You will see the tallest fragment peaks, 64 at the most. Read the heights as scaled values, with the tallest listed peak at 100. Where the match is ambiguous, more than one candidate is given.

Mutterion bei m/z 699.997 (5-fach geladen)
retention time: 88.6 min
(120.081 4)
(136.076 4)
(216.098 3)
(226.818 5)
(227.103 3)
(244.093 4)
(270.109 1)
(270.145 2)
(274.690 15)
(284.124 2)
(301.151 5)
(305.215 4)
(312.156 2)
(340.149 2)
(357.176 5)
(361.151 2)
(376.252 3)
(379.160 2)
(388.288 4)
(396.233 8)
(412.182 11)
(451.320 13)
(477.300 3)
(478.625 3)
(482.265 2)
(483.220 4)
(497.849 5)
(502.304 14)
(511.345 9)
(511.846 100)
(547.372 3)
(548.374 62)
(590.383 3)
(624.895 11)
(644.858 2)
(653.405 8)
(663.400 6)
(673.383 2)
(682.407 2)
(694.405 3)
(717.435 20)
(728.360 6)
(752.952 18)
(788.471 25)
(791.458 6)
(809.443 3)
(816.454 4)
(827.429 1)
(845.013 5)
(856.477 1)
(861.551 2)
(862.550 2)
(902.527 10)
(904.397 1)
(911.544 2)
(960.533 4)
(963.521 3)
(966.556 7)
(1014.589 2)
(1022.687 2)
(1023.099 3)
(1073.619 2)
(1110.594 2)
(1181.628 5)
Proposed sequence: (tmtpro)-ATLK(tmtpro)PEGQAALDQLYSQLSN(-nh3)LDPK(tmtpro) 75%
Precursor neutral mass: 3494.949 Da
Annotation:
136.076: Y immonium
216.098: internal SQ
227.103: internal PE
244.093: internal DQ
274.690: y_2²⁺
284.124: internal PEG
305.215: cleaved tag
357.176: internal LDQ
361.151: internal YSQ-H2O
376.252: b_1
379.160: internal YSQ
412.182: internal PEGQ
451.320: y_1
477.300: b_2
483.220: internal PEGQA
511.846: b_4²⁺
548.374: y_2
590.383: b_3
624.895: b_6²⁺
644.858: y_9²⁺
653.405: b_7²⁺
663.400: y_3
717.435: b_8²⁺
752.952: b_9²⁺
788.471: b_10²⁺
845.013: b_11²⁺
856.477: y_5-NH3
902.527: b_12²⁺
960.533: y_6
966.556: b_13²⁺
1014.589: b_14-NH3²⁺
1022.687: b_4
1023.099: b_14²⁺
1073.619: y_7

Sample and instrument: The protease here was trypsin. Measurements were performed with Orbitrap Fusion Lumos as the instrument.